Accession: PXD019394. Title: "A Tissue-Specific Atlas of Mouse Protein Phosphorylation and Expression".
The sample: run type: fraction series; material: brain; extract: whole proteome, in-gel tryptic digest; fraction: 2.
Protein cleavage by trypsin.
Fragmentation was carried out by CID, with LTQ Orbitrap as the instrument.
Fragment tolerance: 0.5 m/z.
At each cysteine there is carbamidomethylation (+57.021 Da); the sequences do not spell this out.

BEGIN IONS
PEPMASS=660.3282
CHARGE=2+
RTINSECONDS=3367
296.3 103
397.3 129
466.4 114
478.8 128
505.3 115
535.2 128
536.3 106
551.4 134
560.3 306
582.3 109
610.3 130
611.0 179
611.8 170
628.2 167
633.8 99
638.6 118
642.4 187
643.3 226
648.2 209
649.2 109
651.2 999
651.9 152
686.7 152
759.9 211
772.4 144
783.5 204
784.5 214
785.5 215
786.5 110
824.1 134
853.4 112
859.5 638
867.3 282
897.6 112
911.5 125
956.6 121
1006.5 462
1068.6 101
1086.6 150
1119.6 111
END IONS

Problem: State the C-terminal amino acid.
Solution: K, that is, lysine.

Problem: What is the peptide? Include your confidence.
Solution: LSLFSEM(ox)VYSK
Chance of being right: 0.99
Other possibilities: nothing close

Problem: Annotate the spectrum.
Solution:
y(3)	397.3
y(5)	643.3
y(6)	772.4
y(7)	859.5
y(8)	1006.5
y(9)	1119.6
y(9)(2+)	560.3
b(9)	1086.6
b(3)-H2O	296.3
b(9)-H2O	1068.6
precursor-H2O(2+)	651.2